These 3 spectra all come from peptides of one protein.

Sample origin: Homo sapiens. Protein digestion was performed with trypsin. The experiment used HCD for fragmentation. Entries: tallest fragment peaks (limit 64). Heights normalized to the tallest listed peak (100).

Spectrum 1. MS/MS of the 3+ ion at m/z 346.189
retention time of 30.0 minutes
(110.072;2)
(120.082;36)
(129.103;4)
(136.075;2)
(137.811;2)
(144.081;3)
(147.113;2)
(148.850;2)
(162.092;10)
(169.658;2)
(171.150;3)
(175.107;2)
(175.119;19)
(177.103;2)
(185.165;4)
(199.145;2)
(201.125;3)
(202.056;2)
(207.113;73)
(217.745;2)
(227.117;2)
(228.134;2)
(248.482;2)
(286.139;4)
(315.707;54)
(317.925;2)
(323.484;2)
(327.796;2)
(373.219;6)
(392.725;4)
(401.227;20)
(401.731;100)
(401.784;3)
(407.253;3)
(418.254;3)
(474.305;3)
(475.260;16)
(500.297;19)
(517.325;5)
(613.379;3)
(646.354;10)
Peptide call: SFGDLVSRR, probability 99%
What each peak is: y1 175.119; y3 418.254; y4 517.325; y5++ 315.707; y6++ 373.219; y7++ 401.731; y8++ 475.260; y3-NH3 401.227; y4-NH3 500.297; y5-NH3 613.379; y7-H2O++ 392.725; a2 207.113; internal GDL 286.139; imm. F 120.082

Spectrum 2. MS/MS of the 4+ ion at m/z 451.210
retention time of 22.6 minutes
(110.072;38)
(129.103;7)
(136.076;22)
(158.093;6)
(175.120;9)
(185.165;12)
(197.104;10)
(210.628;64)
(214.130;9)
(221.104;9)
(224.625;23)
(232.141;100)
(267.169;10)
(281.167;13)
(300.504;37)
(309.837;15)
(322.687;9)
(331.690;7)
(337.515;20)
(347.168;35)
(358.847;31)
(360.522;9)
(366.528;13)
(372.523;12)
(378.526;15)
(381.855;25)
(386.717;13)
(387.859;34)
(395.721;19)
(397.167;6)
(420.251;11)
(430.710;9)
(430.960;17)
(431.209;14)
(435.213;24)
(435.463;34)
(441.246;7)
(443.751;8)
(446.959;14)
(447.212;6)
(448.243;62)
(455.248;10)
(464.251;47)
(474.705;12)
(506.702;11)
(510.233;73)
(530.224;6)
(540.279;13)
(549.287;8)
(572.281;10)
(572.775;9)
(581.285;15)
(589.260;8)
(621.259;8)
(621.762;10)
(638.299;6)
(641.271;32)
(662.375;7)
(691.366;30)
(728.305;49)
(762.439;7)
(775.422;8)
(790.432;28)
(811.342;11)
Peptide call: GRPHLTQHM(ox)SMYDGR, probability 99%
What each peak is: y1 175.120; y2 232.141; y3 347.168; y4 510.233; y5 641.271; y6 728.305; y8++ 506.702; y10++ 621.259; b2 214.130; b4 448.243; b4++ 224.625; b5++ 281.167; b6 662.375; b6++ 331.690; b7 790.432; b7++ 395.721; b8++ 464.251; b8+++ 309.837; b9+++ 358.847; b10++ 581.285; b10+++ 387.859; y1-NH3 158.093; y7-CH4SO 811.342; y8-CH4SO++ 474.705; y10-CH4SO++ 589.260; b2-NH3 197.104; b6-H2O++ 322.687; b7-H2O++ 386.717; b8-H2O++ 455.248; b10-H2O++ 572.281; b10-NH3++ 572.775; a4 420.251; a7 762.439; precursor-CH4SO++++ 435.213; precursor-NH3++++ 446.959; imm. H 110.072; imm. Y 136.076; precursor-CH4SO++++ isotope 435.463; precursor-NH3++++ isotope 447.212; y10++ isotope 621.762

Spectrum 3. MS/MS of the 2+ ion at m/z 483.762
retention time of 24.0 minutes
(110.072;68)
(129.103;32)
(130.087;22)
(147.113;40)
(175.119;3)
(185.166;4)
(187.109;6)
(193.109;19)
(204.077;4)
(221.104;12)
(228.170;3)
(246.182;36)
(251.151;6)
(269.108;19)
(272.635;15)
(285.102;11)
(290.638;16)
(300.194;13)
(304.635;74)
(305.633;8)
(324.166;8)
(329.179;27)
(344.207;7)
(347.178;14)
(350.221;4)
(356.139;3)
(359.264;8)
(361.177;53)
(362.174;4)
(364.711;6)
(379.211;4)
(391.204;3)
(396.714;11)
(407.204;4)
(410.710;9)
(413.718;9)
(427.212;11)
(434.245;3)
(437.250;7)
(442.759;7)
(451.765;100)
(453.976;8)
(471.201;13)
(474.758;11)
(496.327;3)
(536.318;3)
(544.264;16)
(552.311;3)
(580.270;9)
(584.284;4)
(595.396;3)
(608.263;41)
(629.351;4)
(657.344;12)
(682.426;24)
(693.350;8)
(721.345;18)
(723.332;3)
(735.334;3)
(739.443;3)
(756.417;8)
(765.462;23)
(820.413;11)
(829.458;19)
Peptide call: HM(ox)SVHLVK, probability 99%
What each peak is: y1 147.113; y2 246.182; y3 359.264; y4 496.327; y5 595.396; y6 682.426; y7 829.458; b2 285.102; b4 471.201; b5 608.263; b5++ 304.635; b6 721.345; b6++ 361.177; b7 820.413; b7++ 410.710; y1-H2O 129.103; y1-NH3 130.087; y2-H2O 228.170; y7-CH4SO 765.462; b2-CH4SO 221.104; b4-CH4SO 407.204; b5-CH4SO 544.264; b7-CH4SO 756.417; a5 580.270; a6 693.350; precursor-CH4SO++ 451.765; precursor-H2O++ 474.758; internal SV 187.109; internal HL 251.151; internal SVH 324.166; internal VHL 350.221; internal SVHL 437.250; imm. H 110.072

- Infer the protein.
  Zinc finger protein 317 (ZNF317, Q96PQ6).

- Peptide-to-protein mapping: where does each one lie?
  GRPHLTQHMSMYDGR (205-219), SFGDLVSRR (398-406), HMSVHLVK (492-499).

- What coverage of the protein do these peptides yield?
  Of 595 residues, they cover 32 (5%).